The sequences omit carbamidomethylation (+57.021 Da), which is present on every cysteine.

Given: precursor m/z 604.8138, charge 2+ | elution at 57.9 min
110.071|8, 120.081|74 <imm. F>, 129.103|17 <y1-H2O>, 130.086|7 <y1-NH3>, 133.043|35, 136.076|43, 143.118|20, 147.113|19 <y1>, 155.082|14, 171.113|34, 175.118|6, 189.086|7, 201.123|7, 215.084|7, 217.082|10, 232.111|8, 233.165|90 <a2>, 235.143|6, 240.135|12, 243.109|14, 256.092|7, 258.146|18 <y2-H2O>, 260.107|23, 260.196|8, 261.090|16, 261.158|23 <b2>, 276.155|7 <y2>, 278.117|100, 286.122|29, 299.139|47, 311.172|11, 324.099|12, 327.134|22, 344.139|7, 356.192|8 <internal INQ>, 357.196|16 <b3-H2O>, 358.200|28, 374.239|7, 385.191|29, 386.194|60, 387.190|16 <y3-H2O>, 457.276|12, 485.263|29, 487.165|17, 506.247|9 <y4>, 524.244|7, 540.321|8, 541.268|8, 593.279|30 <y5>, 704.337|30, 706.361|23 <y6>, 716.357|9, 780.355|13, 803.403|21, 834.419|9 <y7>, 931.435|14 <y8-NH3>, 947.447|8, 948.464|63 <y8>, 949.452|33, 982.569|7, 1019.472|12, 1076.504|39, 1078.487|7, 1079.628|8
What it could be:
1. FINQLSTEEK [secure]
Molecular formula: C53H85N13O19
Theoretical neutral mass: 1207.6085 Da
Precursor mass error: +3.8 ppm
Matched intensity: 33%
Cleavages seen: 7 of 9
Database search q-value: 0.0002
Residues the ladder does not order: F1-I2, T7-E8

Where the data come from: The proteins underwent trypsin digestion. Method used for fragmentation: HCD.